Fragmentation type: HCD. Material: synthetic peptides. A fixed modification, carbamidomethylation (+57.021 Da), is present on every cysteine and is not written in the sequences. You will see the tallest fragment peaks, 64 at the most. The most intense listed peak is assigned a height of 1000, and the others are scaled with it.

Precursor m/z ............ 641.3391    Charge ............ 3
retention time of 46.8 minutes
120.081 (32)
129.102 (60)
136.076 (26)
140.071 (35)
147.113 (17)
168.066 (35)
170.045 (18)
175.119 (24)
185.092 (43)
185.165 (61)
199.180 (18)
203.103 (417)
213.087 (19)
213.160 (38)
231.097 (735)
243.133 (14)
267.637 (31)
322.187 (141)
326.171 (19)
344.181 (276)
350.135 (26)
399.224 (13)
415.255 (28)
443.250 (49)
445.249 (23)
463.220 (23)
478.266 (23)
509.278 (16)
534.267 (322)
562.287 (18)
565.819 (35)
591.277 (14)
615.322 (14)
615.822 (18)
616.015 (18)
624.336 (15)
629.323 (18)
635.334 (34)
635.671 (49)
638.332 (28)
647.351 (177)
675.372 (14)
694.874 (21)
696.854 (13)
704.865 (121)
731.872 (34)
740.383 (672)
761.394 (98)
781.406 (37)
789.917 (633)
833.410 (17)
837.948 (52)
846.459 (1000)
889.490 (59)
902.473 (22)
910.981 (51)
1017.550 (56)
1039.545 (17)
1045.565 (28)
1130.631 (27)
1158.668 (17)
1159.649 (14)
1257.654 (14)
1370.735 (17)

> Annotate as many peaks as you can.
175.119 → y1
322.187 → y2
534.267 → y4
267.637 → y4^2
647.351 → y5
761.394 → y6
889.490 → y7
445.249 → y7^2
1017.550 → y8
509.278 → y8^2
1130.631 → y9
565.819 → y9^2
704.865 → y11^2
740.383 → y12^2
789.917 → y13^2
846.459 → y14^2
910.981 → y15^2
231.097 → b2
344.181 → b3
443.250 → b4
638.332 → b11^2
694.874 → b12^2
731.872 → y12-NH3^2
781.406 → y13-NH3^2
837.948 → y14-NH3^2
902.473 → y15-NH3^2
213.087 → b2-H2O
326.171 → b3-H2O
1257.654 → b11-H2O
1370.735 → b12-H2O
203.103 → a2
415.255 → a4
635.334 → precursor-H2O^3
185.165 → int LV-CO
213.160 → int LV
243.133 → int EL
350.135 → int ADY
399.224 → int LVAD
463.220 → int ADYL
120.081 → imm F
136.076 → imm Y
635.671 → precursor-H2O^3+i

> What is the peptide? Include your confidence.
TELVADYLQKNLPDFR 99%

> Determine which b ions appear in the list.
b2, b3, b4, b11 and b12.

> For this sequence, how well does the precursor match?
Expected m/z 641.3388; deviation +0.5 ppm.

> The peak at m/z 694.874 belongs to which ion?
That's b12^2 at m/z 694.874, in other words the first 12 residues (TELVADYLQKNL), charge 2+.

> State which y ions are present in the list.
y1, y2, y4, y5, y6, y7, y8, y9, y11, y12, y13, y14 and y15.